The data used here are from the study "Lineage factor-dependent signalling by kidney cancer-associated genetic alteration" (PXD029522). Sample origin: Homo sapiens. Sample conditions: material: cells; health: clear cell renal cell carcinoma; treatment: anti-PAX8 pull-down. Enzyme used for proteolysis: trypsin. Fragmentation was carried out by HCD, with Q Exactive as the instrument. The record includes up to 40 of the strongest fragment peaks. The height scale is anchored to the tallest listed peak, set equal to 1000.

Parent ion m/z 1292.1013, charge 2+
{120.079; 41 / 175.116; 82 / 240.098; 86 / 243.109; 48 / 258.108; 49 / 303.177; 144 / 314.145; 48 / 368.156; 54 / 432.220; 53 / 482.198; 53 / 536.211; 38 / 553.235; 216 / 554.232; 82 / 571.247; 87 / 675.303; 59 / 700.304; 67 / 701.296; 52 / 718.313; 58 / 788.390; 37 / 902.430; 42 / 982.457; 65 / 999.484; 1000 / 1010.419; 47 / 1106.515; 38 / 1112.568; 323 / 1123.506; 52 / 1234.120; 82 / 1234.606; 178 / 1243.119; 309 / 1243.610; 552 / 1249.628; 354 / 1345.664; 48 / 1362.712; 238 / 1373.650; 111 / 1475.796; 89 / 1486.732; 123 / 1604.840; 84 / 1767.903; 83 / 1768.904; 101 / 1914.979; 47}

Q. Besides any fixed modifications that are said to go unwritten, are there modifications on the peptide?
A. Yes, as follows: oxidation on M13.

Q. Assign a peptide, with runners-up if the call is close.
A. {"KDQQSAFYEILNM[+15.9949]PNLNEEQR": "very strong"}

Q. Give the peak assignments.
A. 120.079 is immonium F | 175.116 is y1+ | 303.177 is y2+ | 432.220 is y3+ | 675.303 is y5+ | 788.390 is y6+ | 902.430 is y7+ | 982.457 is y8-NH3+ | 999.484 is y8+ | 1106.515 is y18++ | 1373.650 is y11+ | 1486.732 is y12+